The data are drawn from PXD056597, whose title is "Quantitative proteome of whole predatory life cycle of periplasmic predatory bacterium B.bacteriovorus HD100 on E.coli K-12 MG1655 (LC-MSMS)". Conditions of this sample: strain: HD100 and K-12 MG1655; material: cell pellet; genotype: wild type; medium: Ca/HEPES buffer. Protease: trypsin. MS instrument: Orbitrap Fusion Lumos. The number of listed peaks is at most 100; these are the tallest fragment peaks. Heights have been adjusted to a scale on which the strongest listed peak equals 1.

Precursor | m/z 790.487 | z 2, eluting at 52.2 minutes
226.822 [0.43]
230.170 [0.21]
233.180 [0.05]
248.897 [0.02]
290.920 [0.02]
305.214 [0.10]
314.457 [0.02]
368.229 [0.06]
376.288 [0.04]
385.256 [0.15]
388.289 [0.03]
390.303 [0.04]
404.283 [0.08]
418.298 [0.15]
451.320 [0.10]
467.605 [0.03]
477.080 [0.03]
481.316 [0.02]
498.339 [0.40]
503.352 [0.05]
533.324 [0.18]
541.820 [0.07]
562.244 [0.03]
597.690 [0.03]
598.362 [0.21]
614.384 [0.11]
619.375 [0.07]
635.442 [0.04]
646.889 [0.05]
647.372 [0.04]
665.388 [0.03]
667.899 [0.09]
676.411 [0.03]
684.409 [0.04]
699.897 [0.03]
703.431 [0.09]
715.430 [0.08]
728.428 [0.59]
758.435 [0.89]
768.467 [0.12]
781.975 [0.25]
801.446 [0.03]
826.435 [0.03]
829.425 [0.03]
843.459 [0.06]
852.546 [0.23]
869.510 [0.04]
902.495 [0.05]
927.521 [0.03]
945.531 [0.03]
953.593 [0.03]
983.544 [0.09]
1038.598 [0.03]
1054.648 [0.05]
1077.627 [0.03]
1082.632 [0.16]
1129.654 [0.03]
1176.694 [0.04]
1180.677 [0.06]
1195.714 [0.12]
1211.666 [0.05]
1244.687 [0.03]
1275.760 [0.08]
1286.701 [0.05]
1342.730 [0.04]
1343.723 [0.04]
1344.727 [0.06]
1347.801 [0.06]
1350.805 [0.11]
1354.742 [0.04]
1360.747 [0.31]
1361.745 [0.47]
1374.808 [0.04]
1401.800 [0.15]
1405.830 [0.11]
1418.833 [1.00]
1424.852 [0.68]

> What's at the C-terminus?
That is arginine (R).

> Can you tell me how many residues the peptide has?
Its length is 8 residues.

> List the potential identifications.
[TMTpro]-K[TMTpro]DTELPIR
Certainty: almost certain, 99%

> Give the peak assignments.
{"y3": 385.256, "y4": 498.339, "y6": 728.428, "y7": 843.459, "b2": 852.546, "b3": 953.593, "b4": 1082.632, "b4++": 541.820, "b5": 1195.714, "b5++": 598.362, "b6++": 646.889, "b7++": 703.431, "y3-NH3": 368.229, "y4-NH3": 481.316, "y7-NH3": 826.435, "parent-NH3++": 781.975, "whole tag": 305.214}